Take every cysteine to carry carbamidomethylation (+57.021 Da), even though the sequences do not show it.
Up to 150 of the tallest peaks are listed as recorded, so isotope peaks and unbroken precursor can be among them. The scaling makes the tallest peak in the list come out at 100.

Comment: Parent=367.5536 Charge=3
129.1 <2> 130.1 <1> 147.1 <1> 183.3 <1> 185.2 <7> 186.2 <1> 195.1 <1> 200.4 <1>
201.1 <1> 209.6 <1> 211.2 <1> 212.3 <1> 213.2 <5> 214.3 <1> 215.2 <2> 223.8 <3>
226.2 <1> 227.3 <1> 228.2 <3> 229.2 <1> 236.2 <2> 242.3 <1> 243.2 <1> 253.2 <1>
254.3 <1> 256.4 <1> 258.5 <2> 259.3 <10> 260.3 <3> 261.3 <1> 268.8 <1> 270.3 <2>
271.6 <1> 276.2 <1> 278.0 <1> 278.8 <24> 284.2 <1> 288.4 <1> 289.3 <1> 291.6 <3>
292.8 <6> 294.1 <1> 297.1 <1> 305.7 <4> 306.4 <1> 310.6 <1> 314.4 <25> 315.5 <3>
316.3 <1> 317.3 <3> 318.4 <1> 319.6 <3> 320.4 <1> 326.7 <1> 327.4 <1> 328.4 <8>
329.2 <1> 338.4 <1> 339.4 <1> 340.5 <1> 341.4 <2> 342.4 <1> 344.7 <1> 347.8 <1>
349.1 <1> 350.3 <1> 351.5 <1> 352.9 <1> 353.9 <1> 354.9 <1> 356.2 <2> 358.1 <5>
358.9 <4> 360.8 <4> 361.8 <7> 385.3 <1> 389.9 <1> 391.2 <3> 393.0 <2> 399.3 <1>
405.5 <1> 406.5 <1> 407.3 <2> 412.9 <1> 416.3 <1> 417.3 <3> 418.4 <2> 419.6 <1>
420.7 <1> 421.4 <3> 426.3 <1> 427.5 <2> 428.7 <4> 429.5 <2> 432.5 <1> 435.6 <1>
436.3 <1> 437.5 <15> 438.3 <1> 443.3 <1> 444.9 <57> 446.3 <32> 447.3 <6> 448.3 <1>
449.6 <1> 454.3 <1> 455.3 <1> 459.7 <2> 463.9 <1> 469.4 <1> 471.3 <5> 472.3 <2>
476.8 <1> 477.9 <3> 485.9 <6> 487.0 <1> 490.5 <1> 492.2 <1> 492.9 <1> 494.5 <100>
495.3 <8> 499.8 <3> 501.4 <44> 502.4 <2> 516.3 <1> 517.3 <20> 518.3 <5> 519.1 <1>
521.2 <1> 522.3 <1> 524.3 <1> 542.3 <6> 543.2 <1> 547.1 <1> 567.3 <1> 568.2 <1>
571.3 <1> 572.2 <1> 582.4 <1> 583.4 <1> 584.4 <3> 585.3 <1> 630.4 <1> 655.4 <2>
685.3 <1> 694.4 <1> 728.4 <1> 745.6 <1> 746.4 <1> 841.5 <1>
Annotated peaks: y8^2 (494.5), y3 (446.3), y4 (517.3), y7^2 (437.5), y4^2 (259.3), b6^2 (328.4), y3 M+1 (447.3), b5^2 (292.8), b4 (471.3), y4 M+1 (518.3), b5 (584.4), b7^2 (421.4), b2 (228.2), b8^2 (477.9), b3 (356.2), b4^2 (236.2), b4 M+1 (472.3), b5 M+1 (585.3)
Putative peptide: INKDIAWLK (99%)
Modified residues: none | Molecular formula: C52H85N13O13 | Calculated mass: 1099.6390 Da | Precursor error: -0.0 ppm | Matched intensity: 40% | Bond coverage: 8 of 8 | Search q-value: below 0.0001 | Observed mass: 1099.639 Da | Stretches of unproven order: none

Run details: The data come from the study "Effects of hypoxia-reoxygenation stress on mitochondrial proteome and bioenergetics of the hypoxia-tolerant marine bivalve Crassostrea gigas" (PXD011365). Sample: Magallana gigas. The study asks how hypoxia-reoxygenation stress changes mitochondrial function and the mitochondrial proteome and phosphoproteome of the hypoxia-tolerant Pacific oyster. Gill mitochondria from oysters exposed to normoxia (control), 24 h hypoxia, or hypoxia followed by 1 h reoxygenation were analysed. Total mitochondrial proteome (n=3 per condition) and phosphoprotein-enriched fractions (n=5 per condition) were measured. Experimental condition: material: gill mitochondria; extract: phosphoprotein-enriched mitochondrial proteins. Proteins were subjected to digestion with trypsin. MS2 resolution: low (0.5 m/z tolerance).